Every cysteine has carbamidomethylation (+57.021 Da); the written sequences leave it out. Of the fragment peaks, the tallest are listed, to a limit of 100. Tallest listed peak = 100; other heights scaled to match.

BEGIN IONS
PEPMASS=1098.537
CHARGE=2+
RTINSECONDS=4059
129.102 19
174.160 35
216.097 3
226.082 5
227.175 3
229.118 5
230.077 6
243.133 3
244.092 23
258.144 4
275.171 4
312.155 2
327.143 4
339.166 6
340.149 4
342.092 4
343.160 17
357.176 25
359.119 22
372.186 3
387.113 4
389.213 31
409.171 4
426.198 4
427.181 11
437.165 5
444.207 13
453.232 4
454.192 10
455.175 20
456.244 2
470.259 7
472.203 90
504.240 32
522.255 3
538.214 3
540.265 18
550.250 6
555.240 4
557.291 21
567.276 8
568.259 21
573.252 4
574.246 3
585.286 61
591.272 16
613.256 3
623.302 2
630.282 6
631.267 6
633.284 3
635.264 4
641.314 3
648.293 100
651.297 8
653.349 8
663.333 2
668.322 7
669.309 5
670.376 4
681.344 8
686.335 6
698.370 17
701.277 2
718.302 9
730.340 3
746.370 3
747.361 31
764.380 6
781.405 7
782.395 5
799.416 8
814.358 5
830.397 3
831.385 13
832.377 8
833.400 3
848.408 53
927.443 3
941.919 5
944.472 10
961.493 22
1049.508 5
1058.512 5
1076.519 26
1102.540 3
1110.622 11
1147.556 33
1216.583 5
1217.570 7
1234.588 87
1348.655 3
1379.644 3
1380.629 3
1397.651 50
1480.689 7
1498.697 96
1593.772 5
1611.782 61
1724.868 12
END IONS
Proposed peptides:
#1 LDNEIITYSADITVGSN(deam)NQK (98%)
Theoretical neutral mass: 2195.0594 Da
Intensity explained: 84%
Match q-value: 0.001
Protein: Secreted aspartic protease 6 (SAP6, Q5AC08)
Organism: Candida albicans
Measured neutral mass: 2195.059 Da
Order not shown by the fragments: L1-D2, Q19-K20
Assigned peaks: 129.102 -> y1-H2O; 216.097 -> int(NE-CO); 226.082 -> int(NE-H2O); 227.175 -> int(II); 229.118 -> b2; 230.077 -> int(DN); 243.133 -> int(EI); 244.092 -> int(NE); 258.144 -> y2-NH3; 275.171 -> y2; 339.166 -> int(NEI-H2O); 343.160 -> b3; 357.176 -> int(NEI); 359.119 -> int(DNE); 372.186 -> y3-NH3; 389.213 -> y3; 437.165 -> int(YSAD); 444.207 -> a4; 454.192 -> b4-H2O; 455.175 -> b4-NH3; 470.259 -> int(NEII); 472.203 -> b4; 504.240 -> y4; 557.291 -> a5; 567.276 -> b5-H2O; 568.259 -> b5-NH3; 574.246 -> y5-NH3; 585.286 -> b5; 591.272 -> y5; 630.282 -> y6-H2O; 631.267 -> y6-NH3; 648.293 -> y6; 670.376 -> a6; 681.344 -> b6-NH3; 698.370 -> b6; 730.340 -> y7-NH3; 747.361 -> y7; 781.405 -> b7-H2O; 782.395 -> b7-NH3; 799.416 -> b7; 830.397 -> y8-H2O; 831.385 -> y8-NH3; 848.408 -> y8; 944.472 -> b8-H2O; 961.493 -> y9; 1049.508 -> b9; 1058.512 -> y10-H2O; 1076.519 -> y10; 1102.540 -> b10-H2O; 1147.556 -> y11; 1216.583 -> y12-H2O; 1217.570 -> b11-H2O; 1234.588 -> y12; 1348.655 -> b12; 1379.644 -> y13-H2O; 1380.629 -> y13-NH3; 1397.651 -> y13; 1480.689 -> y14-H2O; 1498.697 -> y14; 1593.772 -> y15-H2O; 1611.782 -> y15; 1724.868 -> y16

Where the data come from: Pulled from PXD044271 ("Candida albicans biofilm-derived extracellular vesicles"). The origin of the sample is Candida albicans. Recorded for this sample: strain: SC5314; material: biofilm-derived extracellular vesicles; medium: RPMI 1640 with HEPES; time: 48 h biofilm growth. Digestion of the proteins employed trypsin. Source instrument: Q Exactive HF.